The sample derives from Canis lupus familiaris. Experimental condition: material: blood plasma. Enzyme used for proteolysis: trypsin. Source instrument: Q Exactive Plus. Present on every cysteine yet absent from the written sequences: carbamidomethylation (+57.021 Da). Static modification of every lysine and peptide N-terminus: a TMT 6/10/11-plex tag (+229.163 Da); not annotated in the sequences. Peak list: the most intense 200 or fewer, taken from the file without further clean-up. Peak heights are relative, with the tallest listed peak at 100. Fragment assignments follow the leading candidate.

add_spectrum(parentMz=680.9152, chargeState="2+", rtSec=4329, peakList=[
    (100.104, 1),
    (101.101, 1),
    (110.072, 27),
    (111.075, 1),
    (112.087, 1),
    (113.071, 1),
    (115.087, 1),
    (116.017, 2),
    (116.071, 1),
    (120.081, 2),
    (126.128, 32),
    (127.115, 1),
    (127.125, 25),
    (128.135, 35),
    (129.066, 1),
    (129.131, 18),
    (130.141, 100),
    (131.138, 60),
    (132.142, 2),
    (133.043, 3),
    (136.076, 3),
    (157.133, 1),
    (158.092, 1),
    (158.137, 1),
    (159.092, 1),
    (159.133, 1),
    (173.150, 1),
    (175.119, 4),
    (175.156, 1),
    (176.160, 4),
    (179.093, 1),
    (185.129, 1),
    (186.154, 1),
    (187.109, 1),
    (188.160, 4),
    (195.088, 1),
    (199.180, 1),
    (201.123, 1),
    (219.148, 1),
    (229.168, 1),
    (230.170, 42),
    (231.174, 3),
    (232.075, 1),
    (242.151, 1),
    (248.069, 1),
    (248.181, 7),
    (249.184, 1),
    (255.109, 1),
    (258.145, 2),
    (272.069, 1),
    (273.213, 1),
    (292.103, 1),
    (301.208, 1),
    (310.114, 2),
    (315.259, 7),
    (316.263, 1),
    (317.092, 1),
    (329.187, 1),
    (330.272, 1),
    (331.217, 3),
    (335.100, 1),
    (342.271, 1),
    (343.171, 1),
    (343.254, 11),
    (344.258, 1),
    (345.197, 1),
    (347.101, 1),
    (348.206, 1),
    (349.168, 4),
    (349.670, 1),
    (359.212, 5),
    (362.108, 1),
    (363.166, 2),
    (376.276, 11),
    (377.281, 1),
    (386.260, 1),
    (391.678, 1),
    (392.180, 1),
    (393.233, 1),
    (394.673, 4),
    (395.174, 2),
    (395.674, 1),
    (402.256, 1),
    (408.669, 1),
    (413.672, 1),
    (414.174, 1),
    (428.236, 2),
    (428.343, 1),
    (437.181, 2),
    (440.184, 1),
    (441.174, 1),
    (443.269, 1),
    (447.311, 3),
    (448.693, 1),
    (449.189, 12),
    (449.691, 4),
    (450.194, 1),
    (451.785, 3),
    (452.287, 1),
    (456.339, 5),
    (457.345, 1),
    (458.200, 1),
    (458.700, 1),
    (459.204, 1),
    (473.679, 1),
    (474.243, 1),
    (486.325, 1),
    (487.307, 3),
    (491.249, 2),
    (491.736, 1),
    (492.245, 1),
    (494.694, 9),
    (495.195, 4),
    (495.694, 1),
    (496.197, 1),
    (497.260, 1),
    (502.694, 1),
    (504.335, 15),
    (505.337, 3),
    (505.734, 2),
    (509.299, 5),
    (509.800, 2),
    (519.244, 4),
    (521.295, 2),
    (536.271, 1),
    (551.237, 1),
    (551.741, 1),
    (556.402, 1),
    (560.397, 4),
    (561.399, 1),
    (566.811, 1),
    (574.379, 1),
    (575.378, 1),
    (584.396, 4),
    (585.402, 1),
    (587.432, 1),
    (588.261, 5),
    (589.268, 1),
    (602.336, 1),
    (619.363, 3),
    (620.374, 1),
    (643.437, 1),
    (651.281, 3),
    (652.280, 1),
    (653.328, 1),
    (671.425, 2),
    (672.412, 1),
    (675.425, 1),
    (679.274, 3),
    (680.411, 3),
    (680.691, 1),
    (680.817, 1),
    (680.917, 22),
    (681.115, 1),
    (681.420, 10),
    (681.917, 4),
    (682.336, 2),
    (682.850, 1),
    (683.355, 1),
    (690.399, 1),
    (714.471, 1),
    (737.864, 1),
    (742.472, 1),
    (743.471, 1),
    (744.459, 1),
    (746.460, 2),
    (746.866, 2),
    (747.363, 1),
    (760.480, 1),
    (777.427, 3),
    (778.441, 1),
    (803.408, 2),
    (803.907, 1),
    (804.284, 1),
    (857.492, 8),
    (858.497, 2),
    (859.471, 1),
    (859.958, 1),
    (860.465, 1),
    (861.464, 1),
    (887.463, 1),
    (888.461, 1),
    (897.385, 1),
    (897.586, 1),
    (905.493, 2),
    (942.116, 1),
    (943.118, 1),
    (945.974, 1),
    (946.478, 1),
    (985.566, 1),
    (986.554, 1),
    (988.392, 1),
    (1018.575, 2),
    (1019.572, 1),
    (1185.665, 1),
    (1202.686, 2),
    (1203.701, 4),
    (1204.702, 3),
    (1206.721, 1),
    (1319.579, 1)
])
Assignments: 376.276 [y(1) +K] | 504.335 [y(2) +Q] | 619.363 [y(3) +N[+0.9840]] | 690.399 [y(4) +A] | 777.427 [y(5) +S] | 905.493 [y(6) +Q] | 1018.575 [y(7) +L] | 343.254 [b(1) +L] | 456.339 [b(2) +L] | 584.396 [b(3) +Q] | 671.425 [b(4) +S] | 742.472 [b(5) +A] | 857.492 [b(6) +N[+0.9840]] | 486.325 [y(2)-18] | 487.307 [y(2)-17] | 602.336 [y(3)-17] | 888.461 [y(6)-17] | 315.259 [a(1)] | 428.343 [a(2)] | 556.402 [a(3)] | 643.437 [a(4)] | 714.471 [a(5)] | 680.917 [precursor(2+)] | 230.170 [whole tag] | 126.128 [reporter ion] | 127.125 [reporter ion] | 128.135 [reporter ion] | 129.131 [reporter ion] | 130.141 [reporter ion] | 131.138 [reporter ion] | 132.142 [reporter ion M+1] | 231.174 [whole tag M+1] | 316.263 [a(1) M+1] | 344.258 [b(1) M+1] | 377.281 [y(1) M+1] | 457.345 [b(2) M+1] | 505.337 [y(2) M+1] | 585.402 [b(3) M+1] | 681.420 [precursor(2+) M+1] | 681.917 [precursor(2+) M+2] | 743.471 [b(5) M+1] | 858.497 [b(6) M+1] | 1019.572 [y(7) M+1]
Call: LLQSAN[+0.9840]QK
P(correct): 99%
PTMs: deamidation on N6; Calculated mass: 1359.8128 Da; Precursor error: +2.3 ppm; Share of listed intensity explained: 63%; Backbone bonds with an ion: 7 of 7; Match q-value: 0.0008; From protein: Inter-alpha-trypsin inhibitor heavy chain 4 (ITIH4, A0A8C0M760); Species: Canis lupus; Precursor neutral mass: 1359.816 Da; Residues whose order the peaks leave open: none